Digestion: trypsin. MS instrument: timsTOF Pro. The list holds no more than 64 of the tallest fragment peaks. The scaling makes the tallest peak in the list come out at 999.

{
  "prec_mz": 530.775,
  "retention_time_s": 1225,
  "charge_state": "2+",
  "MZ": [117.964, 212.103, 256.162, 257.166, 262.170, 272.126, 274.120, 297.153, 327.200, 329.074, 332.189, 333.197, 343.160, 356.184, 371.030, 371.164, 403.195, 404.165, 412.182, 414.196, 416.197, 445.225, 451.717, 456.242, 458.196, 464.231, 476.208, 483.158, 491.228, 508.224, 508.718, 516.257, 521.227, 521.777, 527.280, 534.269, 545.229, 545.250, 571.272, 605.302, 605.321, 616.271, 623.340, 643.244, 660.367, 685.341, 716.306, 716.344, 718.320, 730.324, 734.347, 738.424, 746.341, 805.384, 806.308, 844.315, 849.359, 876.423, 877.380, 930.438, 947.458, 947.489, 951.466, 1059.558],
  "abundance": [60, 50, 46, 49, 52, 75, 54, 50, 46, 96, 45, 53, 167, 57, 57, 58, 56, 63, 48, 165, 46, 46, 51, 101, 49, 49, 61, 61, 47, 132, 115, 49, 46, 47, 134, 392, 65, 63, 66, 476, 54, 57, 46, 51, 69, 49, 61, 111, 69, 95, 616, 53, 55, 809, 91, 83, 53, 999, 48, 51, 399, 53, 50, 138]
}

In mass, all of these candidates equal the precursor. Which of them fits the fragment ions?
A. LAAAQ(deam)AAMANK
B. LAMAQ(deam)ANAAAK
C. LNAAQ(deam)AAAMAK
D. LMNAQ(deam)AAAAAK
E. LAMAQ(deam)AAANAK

A = LAAAQ(deam)AAMANK.

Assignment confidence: confident
Peaks accounted for: 332.189 is y(3), 534.269 is y(5), 605.302 is y(6), 734.347 is y(7), 805.384 is y(8), 403.195 is y(8)^2+, 876.423 is y(9), 947.458 is y(10), 256.162 is b(3), 327.200 is b(4), 456.242 is b(5), 527.280 is b(6), 930.438 is y(10)-NH3, 274.120 is internal-AAM, 343.160 is internal-AAAQ(deam)